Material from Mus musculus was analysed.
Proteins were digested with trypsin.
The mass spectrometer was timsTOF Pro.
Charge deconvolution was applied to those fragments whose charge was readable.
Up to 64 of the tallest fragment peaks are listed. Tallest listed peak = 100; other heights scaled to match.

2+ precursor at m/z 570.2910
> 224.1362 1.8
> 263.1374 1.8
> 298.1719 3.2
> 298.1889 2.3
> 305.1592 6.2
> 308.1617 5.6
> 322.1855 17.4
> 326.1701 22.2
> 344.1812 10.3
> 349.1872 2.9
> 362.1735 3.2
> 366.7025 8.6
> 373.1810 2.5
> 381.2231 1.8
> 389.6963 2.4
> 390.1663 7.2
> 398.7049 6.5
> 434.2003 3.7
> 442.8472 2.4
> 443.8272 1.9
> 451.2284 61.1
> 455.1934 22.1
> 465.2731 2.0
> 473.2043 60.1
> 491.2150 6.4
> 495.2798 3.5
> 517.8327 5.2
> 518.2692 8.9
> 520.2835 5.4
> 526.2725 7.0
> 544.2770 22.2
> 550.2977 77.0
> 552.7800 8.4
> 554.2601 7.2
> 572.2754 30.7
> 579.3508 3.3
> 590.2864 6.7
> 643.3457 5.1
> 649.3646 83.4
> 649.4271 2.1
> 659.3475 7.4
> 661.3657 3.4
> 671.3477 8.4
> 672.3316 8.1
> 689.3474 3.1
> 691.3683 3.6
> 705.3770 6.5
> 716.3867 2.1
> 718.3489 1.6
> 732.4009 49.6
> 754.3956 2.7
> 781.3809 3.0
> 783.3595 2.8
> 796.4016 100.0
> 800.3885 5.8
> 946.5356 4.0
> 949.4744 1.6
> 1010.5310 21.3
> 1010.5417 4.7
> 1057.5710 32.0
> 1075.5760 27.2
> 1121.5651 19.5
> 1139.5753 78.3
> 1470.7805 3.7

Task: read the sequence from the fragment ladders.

The precursor ion (m/z 570.2910, charge 2+) has a neutral mass of 1138.567 Da.

The y ladder begins at 19.018 (water plus a proton) and is read from the C-terminus:
y2 322.1855: +303.1677 = a gap that fits F + R (order open)
y3 451.2284: +129.0429 = E
y4 550.2977: +99.0693 = V
y5 649.3646: +99.0669 = V
y6 796.4016: +147.0370 = M(+15.99)
y? 1010.5310: +214.1294 = a gap that fits L/I + T (order open)
What is left from the last y ion to MH+: 129.04 = E

b series | from N-terminus | start H+ (1.007):
b? 344.1812: +343.1739 = an unassigned stretch
b? 491.2150: +147.0338 = M(+15.99)
b? 590.2864: +99.0714 = V
b? 689.3474: +99.0610 = V
From the end of the b ladder to the whole peptide (MH+, less water): 432.22 = an unassigned stretch

Combined: E{214.1294}M(+15.99)VVE{303.1677}. These steps give only the mass of each gap.

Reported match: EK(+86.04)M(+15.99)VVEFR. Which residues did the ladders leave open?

214.1294 = K(+86.04) (calculated 214.132)
303.1677 = FR (calculated 303.170)
Its calculated mass is 1138.569 Da, and the precursor gives 1138.567.

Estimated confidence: probable, 90%
Peak identities:
ion	m/z
y2-NH3	305.1592
y2	322.1855
b2-H2O	326.1701
b2	344.1812
int(K(+86.04)M(+15.99))	362.1735
y6-CH4SO^2	366.7025
y6-H2O^2	389.6963
y6^2	398.7049
y3-NH3	434.2003
y3	451.2284
b3-H2O	473.2043
b3	491.2150
y4	550.2977
b4-H2O	572.2754
b4	590.2864
y5	649.3646
b5-H2O	671.3477
b5-NH3	672.3316
b5	689.3474
y6-CH4SO	732.4009
b6-CH4SO	754.3956
y6	796.4016
b6-H2O	800.3885
y7-CH4SO	946.5356
y7	1010.5310
parent	1139.5753